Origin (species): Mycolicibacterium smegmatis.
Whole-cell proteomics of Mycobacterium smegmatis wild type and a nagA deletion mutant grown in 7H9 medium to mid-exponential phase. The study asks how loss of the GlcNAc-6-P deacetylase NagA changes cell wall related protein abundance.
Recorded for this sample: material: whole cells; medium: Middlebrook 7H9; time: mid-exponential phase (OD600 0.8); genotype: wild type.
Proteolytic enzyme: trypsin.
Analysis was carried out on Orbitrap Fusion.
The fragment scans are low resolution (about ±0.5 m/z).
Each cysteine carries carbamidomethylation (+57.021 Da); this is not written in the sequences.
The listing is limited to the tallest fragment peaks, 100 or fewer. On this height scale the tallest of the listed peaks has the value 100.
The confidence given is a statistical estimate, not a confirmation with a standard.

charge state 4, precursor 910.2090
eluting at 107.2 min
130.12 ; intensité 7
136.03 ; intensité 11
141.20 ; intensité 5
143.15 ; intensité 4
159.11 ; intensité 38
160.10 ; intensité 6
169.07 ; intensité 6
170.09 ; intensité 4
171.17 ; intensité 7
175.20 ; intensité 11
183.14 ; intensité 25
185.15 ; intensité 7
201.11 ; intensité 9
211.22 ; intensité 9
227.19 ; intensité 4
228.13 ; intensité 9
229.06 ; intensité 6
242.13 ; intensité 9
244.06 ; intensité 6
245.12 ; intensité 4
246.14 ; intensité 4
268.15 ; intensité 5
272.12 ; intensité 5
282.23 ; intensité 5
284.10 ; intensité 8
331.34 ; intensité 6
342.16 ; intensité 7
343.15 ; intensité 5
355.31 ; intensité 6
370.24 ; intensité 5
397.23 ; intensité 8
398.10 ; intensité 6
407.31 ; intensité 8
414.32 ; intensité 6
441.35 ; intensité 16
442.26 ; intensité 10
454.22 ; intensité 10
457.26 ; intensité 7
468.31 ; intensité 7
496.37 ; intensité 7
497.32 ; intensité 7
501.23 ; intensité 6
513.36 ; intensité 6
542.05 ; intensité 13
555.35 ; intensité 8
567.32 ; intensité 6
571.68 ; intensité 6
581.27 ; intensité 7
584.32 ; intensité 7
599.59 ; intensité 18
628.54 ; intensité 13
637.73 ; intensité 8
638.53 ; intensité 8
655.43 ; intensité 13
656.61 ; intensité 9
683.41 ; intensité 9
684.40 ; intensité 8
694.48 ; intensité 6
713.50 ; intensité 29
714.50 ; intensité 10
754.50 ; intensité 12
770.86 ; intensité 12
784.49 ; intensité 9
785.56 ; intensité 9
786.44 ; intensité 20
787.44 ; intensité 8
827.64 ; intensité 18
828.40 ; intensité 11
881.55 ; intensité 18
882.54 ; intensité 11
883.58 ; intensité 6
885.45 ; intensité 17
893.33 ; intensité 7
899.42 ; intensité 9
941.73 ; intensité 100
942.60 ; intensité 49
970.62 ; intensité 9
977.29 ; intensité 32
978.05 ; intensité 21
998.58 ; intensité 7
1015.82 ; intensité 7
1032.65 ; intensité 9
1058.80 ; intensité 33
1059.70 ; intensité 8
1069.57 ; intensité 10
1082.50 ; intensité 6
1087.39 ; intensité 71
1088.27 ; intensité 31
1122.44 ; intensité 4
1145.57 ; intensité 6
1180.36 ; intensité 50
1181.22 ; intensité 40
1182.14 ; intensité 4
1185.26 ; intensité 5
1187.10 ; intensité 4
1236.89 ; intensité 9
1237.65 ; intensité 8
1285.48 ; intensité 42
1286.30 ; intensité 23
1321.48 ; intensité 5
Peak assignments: 175.20 = y1, 246.14 = y2, 496.37 = y4, 1082.50 = y9, 542.05 = y9(2+), 599.59 = y10(2+), 713.50 = y12(2+), 770.86 = y13(2+), 827.64 = y14(2+), 941.73 = y16(2+), 977.29 = y17(2+), 1058.80 = y18(2+), 1087.39 = y19(2+), 1236.89 = y21(2+), 1285.48 = y22(2+), 513.36 = b5, 683.41 = b7, 754.50 = b8, 885.45 = b9, 998.58 = b10, 1069.57 = b11, 228.13 = y2-H2O, 655.43 = a7, 970.62 = a10, 1180.36 = y20(2+) or y32(3+), 136.03 = Imm-Y, 159.11 = Imm-W
Interpretation: VDVQAGLAMLAPIWGYAPMLDIDDETAREHLAR
Probability: 0.99
PTMs: none | Matched intensity: 46% | Bonds covered: 19 of 32 | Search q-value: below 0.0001 | From protein: citrate synthase (unknown stereospecificity) (MSMEG_5676, A0R421) | Position in protein: 82-114 | Protein's organism: Mycolicibacterium smegmatis | Order not fixed by the main ion series: V1-A5, G6-L7, I13-W14, P18-M19, I22-D23, E25-E29, H30-L31